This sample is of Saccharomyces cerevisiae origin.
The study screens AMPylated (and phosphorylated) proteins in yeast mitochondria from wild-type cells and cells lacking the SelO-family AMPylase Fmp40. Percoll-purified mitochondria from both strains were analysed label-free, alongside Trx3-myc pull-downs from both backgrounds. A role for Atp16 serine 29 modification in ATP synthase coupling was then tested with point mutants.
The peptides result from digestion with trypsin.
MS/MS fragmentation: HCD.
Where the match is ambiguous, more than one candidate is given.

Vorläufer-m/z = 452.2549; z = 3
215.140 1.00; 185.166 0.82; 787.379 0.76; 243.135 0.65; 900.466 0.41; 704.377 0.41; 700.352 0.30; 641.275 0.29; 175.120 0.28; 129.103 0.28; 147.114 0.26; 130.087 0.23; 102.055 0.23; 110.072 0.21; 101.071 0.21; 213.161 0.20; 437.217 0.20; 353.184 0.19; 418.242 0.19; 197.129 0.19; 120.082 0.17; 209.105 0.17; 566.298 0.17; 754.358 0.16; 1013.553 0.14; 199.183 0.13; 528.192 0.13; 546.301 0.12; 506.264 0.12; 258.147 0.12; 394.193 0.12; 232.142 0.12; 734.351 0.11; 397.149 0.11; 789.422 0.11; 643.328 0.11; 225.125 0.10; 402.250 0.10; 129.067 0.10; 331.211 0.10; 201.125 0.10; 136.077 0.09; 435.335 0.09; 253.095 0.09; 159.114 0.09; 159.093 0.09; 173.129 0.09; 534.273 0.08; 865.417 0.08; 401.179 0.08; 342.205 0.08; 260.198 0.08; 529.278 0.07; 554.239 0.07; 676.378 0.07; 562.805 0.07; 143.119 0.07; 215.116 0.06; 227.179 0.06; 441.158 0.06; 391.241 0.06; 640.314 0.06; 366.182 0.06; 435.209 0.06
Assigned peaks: {"147.11": "y1", "260.20": "y2", "391.24": "y3", "506.26": "y4", "643.33": "y5", "700.35": "y6", "787.38": "y7", "394.19": "y7^2+", "900.47": "y8", "1013.55": "y9", "213.16": "b2", "342.21": "b3", "129.10": "y1-H2O", "130.09": "y1-NH3", "562.81": "y10-H2O^2+", "185.17": "a2", "258.15": "int LSG", "397.15": "int SGHD", "441.16": "int GHDM", "102.06": "imm E", "110.07": "imm H"}
First choice: VLEILSGHDMIK
Confidence in the match: 99%
Modified residues: none; Calculated mass: 1353.7326 Da; Bond coverage: 10 of 11; Source protein: Altered inheritance of mitochondria protein 39, mitochondrial (AIM39, Q08223); Position in protein: 219-230; Protein's organism: Saccharomyces cerevisiae; Observed mass: 1353.743 Da
Likely also present: SLHDLLEQSVGR (3+), giving y1 175.12, b2 201.13, y2 232.14, y3 331.21, y4 418.24, y5 546.30, b5 566.30